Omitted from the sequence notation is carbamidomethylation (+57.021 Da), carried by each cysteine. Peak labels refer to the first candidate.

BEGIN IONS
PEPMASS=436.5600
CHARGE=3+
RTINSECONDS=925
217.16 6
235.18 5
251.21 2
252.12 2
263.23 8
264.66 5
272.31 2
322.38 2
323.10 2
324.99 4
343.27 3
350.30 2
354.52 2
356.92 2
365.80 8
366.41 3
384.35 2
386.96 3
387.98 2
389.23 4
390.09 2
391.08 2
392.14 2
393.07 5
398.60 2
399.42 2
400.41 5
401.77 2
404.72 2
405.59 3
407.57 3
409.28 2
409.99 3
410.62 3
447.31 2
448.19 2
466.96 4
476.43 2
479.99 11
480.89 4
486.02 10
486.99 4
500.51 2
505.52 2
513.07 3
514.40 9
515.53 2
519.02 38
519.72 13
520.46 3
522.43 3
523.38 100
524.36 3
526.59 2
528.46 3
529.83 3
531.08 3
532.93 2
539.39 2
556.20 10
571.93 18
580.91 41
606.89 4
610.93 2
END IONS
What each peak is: 263.23 = b2, 365.80 = y6^2+, 479.99 = y8^2+, 514.40 = y9-18^2+, 519.02 = b9^2+, 523.38 = y9^2+, 528.46 = y4, 571.93 = y10-18^2+, 580.91 = y10^2+
Likeliest peptide: FDSIDSDKKPR
Estimated confidence: confident, 99%
Also possible: -
Elemental formula: C56H90N16O20
Calculated monoisotopic mass: 1306.6517 Da
Cleavages seen: 6 of 10
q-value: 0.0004
Protein: Calcium-transporting ATPase (PMCA, Q59DP9)
Residues: 1084-1094
Neutral mass: 1306.658 Da

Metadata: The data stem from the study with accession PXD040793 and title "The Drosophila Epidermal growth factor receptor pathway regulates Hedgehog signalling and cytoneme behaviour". Species: Drosophila melanogaster. Peptides were produced with trypsin as the protease. Tandem mass spectra were obtained on LTQ Orbitrap Velos by means of CID fragmentation. Expect fragment mass errors of up to 0.5 m/z.